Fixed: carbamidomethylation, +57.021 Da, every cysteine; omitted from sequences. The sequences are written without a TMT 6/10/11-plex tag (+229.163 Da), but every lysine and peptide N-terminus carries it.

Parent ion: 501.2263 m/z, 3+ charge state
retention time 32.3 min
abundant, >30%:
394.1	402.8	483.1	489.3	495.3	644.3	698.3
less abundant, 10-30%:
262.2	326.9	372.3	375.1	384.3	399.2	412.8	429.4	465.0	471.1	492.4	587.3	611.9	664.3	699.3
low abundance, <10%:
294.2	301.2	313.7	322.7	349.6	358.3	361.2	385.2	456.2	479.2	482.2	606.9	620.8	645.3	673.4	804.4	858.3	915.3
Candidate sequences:
1. AAGDGD(-18.01)CGSTHSR (confidence 55%)
2. AAGD(-18.01)GDCGSTHSR (confidence 35%)
These differ only in where the modification sits.
Source protein: Triokinase/FMN cyclase (Tkfc, Q4KLZ6)
Residues: 398-410
Organism: Rattus norvegicus
Neutral mass: 1500.657 Da
Ions assigned for the leading candidate: y2 (262.2), y5²⁺ (294.2), b1 (301.2), y6-H2O²⁺ (313.7), y6²⁺ (322.7), b6²⁺ (349.6), b2 (372.3), y3 (399.2), y7²⁺ (402.8), b3 or b7²⁺ (429.4), y4-H2O (482.2), precursor-H2O³⁺ (495.3), y5 (587.3), b11-H2O²⁺ (611.9), b11²⁺ (620.8), y6 (644.3), y6+i (645.3), b12²⁺ (664.3), b6 (698.3), b6+i (699.3), y7 (804.4), b7 (858.3), b8 (915.3)

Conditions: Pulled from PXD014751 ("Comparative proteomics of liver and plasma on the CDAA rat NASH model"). Species of origin: Rattus norvegicus. The sample: strain: Han Wistar (RjHan:WI); time: 12 weeks on diet; diet: CDAA and CSAA animals mixed in one TMT plex. Digestion protease: trypsin. Acquired on Orbitrap Fusion Lumos with CID. Low-resolution MS/MS; allow 0.5 m/z on fragment masses.